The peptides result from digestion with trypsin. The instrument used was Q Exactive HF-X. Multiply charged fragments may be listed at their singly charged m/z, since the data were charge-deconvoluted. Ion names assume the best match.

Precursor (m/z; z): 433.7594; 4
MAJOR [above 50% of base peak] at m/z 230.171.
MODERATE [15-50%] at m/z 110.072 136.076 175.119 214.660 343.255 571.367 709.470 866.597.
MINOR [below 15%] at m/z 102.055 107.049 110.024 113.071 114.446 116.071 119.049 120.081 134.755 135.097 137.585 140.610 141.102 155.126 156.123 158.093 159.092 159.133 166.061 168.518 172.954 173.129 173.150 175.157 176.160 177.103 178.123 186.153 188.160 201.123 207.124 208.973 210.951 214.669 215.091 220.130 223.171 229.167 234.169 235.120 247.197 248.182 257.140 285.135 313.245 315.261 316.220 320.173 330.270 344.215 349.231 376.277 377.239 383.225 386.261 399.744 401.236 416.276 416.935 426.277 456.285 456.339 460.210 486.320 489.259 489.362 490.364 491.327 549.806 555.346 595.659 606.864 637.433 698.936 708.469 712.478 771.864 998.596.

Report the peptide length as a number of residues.
10 residues long.

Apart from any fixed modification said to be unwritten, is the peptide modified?
Yes: a TMT 6/10/11-plex tag on the N-terminus and a TMT 6/10/11-plex tag on K8.

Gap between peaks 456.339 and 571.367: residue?
The distance between the peaks is 115.028, which fits the residue mass of aspartate (D), 115.027.

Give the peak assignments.
immonium E = 102.06, immonium H = 110.07, immonium Y = 136.08, y1-NH3 = 158.09, y1 = 175.12, tag ion = 230.17, a1 = 315.26, b1 = 343.26, y4(2+) = 399.74, y5(2+) = 456.29, b2 = 456.34, b3 = 571.37, y6 = 998.60

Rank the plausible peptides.
  [TMT6plex]-LLDYSLHK[TMT6plex]ER (prob. 99%)